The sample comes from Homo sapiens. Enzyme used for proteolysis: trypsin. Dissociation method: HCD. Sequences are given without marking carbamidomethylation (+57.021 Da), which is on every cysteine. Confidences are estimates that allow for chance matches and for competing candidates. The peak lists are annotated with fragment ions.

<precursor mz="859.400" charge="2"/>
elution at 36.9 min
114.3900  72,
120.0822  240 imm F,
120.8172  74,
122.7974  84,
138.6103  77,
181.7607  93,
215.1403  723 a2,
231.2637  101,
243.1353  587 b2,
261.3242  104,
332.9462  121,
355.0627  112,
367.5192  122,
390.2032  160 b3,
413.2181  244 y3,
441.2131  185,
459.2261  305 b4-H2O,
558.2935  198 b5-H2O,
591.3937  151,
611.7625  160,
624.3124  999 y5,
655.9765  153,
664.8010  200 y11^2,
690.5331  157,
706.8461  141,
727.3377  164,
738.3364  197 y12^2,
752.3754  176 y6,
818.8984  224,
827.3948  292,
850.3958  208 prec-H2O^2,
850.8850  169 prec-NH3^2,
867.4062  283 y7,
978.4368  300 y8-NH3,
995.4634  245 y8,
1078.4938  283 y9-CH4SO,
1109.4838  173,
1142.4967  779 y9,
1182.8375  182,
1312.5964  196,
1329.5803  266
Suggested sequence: ELFSVM[Oxidation]QDQPNHEK 99%
Modifications: oxidation on M6 | Elemental formula: C73H112N20O26S | Calculated monoisotopic mass: 1716.7777 Da | Bonds covered: 8 of 13 | Protein match: Deuterosome assembly protein 1 (DEUP1, Q05D60) | Position in protein: 330-343 | Precursor neutral mass: 1716.785 Da